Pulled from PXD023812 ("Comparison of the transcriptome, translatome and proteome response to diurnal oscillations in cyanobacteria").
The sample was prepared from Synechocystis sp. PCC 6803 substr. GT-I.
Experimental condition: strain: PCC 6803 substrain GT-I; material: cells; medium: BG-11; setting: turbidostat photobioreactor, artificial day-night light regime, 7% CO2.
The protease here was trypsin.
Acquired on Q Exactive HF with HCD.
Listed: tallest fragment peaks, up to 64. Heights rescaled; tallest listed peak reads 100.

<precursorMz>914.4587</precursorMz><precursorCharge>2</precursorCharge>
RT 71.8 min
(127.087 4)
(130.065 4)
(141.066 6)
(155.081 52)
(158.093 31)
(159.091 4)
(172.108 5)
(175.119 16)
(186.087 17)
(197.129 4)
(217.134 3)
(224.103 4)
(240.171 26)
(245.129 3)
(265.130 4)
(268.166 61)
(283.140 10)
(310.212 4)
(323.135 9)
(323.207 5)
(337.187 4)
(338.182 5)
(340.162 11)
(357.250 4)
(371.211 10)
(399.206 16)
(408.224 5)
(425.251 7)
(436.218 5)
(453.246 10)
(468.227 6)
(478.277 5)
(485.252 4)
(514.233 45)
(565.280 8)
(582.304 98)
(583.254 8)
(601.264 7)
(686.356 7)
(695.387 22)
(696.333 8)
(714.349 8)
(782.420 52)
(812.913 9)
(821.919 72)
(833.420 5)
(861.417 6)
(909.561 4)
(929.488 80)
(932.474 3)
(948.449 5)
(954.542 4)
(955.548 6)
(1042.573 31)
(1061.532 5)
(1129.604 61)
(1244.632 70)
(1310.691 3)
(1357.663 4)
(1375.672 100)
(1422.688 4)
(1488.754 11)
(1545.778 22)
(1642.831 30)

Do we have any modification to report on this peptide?
Negative.

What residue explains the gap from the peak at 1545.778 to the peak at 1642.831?
Observed difference: 97.053. Matching residue: proline (P). Residue mass: 97.053.

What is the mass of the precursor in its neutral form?
Computed: 1826.903 Da. Method: (m/z − 1.00728) × 2.

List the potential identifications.
NAPGIMDSLFSLPFYR [very strong]

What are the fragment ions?
PG-CO internal (127.09), PG internal (155.08), a2 (158.09), y1 (175.12), b2 (186.09), PF-CO internal (217.13), PF internal (245.13), b3-H2O (265.13), PGI internal (268.17), b3 (283.14), b4-NH3 (323.14), y2 (338.18), b4 (340.16), PGIM internal (399.21), a5 (425.25), b5-NH3 (436.22), b5 (453.25), y3-NH3 (468.23), y3 (485.25), PGIMD internal (514.23), y4-NH3 (565.28), y4 (582.30), PGIMDS internal (601.26), y5 (695.39), y6 (782.42), y14-H2O 2+ (812.91), y14 2+ (821.92), y7 (929.49), y8 (1042.57), y9 (1129.60), y10 (1244.63), y11-H2O (1357.66), y11 (1375.67), y12 (1488.75), y13 (1545.78), y14 (1642.83)

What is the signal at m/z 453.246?
mz=453.246; ion=b5; description=the first 5 residues (NAPGI), charge 1+

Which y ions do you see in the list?
y1, y2, y3, y4, y5, y6, y7, y8, y9, y10, y11, y12, y13 and y14.